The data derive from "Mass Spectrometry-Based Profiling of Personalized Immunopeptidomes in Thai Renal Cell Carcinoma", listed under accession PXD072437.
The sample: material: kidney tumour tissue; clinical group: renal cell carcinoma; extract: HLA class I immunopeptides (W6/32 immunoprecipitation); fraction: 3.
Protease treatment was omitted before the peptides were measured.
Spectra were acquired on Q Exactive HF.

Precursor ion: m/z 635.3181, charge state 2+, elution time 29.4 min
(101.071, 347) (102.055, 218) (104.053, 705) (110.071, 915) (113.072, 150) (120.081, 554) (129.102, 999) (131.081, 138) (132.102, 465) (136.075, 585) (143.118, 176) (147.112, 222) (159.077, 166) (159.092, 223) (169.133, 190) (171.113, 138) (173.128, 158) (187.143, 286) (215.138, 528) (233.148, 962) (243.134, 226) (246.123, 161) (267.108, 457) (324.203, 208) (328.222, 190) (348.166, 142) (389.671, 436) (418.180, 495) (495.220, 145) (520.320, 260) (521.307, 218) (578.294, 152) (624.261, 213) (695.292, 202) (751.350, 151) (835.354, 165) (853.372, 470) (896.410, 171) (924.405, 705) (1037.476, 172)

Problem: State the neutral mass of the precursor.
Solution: The calculation (m/z − 1.00728) × 2 returns 1268.622 Da.

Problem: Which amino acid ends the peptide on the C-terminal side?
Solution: L/I = leucine or isoleucine.

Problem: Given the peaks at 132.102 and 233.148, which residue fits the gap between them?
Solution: The step is 101.046; threonine (T) has residue mass 101.048 and matches it.

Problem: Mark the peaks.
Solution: {"132.102": "y1", "233.148": "y2", "267.108": "b2", "495.220": "b4", "624.261": "b5", "695.292": "b6", "853.372": "b8", "924.405": "b9", "1037.476": "b10", "215.138": "y2-H2O", "328.222": "y3-H2O", "348.166": "b3-H2O", "389.671": "b7-H2O^2", "835.354": "b8-H2O", "418.180": "b8-H2O^2", "896.410": "a9", "131.081": "internal TG-CO", "159.077": "internal TG", "102.055": "imm(E)", "110.071": "imm(H)"}

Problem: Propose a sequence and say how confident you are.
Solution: HEVEEATGALTL
Confidence in the match: 99%

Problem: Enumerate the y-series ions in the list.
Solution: y1 and y2.

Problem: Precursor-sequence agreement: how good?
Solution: The calculated m/z equals 635.3197; accordingly, the error equals -2.5 ppm.

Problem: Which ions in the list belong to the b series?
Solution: b2, b4, b5, b6, b8, b9 and b10.

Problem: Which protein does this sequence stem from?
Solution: Arf-GAP with coiled-coil, ANK repeat and PH domain-containing protein 3 (ACAP3, Q96P50), residues 148 to 159.